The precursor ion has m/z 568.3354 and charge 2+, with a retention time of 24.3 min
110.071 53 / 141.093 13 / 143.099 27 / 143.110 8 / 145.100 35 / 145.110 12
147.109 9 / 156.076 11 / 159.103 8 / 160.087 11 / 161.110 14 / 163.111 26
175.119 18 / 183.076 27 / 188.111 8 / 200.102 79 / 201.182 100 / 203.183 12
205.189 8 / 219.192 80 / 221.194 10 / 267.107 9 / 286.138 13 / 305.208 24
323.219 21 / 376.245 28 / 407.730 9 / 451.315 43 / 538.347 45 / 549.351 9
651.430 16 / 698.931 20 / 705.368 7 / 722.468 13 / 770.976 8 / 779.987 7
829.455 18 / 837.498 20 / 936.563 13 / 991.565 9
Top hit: AQVDALSK[iTRAQ8plex]
Chance of being right: 99%
Mods: an iTRAQ 8-plex tag on K8
Theoretical neutral mass: 1134.6551 Da
Explained intensity: 32%
Backbone bonds with an ion: 6 of 7
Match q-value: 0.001
Protein's organism: Penaeus vannamei
Observed mass: 1134.656 Da
Order not fixed by the main ion series: A1-Q2
Matched peaks:
183.08 → b2-NH3+
200.10 → b2+
286.14 → internal VDA
305.21 → whole tag
451.32 → y1+
538.35 → y2+
651.43 → y3+
722.47 → y4+
837.50 → y5+
936.56 → y6+

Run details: The sample was obtained from Penaeus vannamei. Protease: trypsin. Data acquired on Q Exactive HF.